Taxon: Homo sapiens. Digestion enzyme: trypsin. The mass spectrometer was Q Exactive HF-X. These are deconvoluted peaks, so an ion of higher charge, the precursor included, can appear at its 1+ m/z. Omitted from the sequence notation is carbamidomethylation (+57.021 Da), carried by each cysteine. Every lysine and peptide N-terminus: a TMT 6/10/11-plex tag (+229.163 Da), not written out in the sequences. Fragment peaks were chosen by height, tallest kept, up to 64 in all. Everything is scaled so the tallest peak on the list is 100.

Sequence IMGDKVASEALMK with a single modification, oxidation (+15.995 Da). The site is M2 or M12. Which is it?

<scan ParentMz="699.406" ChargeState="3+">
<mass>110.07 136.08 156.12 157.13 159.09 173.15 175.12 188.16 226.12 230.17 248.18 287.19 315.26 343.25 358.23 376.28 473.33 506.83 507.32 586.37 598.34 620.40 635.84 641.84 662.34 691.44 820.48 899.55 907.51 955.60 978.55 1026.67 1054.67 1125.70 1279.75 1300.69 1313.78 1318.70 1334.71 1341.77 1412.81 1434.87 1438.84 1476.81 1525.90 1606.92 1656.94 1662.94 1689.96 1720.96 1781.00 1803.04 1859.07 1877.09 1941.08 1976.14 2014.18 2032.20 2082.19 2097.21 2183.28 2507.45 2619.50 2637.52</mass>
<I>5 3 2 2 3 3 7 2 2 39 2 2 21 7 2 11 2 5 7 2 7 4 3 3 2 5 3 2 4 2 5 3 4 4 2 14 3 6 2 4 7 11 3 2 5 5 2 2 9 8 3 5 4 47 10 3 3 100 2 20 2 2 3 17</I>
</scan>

M2 fits y2 at 507.32, y4 at 691.44 and y9 at 1434.87; the alternative, M12, fails to. Position of the modification: M2. Written out: IM[Oxidation]GDKVASEALMK.

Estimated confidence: confident, 99%
Peak assignments: whole tag 230.17, a1 315.26, b1 343.25, y1 376.28, y2 507.32, b4-CH4SO 598.34, y3 620.40, b4 662.34, y4 691.44, y5 820.48, y6 907.51, b5-CH4SO 955.60, y7 978.55, b6-CH4SO 1054.67, b7-CH4SO 1125.70, b9-CH4SO 1341.77, b10-CH4SO 1412.81, y9 1434.87, b10 1476.81, b11-CH4SO 1525.90, y11 1606.92, b12-CH4SO 1656.94, y12-CH4SO 1689.96